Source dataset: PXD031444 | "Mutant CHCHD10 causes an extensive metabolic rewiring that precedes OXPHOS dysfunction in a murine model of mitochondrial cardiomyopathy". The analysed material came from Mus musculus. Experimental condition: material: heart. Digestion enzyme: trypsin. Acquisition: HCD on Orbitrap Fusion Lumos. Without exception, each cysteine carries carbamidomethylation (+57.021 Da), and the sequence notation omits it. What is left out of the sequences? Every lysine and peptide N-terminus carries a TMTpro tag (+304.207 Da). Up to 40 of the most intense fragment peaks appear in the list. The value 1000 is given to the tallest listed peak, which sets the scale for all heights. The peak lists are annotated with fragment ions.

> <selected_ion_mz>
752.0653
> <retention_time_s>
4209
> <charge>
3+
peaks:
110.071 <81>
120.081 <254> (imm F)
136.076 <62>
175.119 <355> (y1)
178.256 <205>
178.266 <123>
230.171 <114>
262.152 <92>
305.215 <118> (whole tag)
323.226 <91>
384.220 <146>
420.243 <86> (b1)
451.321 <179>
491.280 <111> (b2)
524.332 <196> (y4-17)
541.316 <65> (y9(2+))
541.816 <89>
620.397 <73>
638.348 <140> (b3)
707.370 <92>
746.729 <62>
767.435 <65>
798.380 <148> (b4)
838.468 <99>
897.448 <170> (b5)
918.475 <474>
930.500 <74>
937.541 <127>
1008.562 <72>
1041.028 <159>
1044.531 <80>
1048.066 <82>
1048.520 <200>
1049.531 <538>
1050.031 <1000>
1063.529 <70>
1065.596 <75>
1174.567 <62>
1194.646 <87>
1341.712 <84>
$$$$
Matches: {"DAFCVFEQNQGLPLRR": "very high"}
Modified residues: only the fixed ones; Precursor mass error: +4.1 ppm; Cleavages seen: 7 of 15; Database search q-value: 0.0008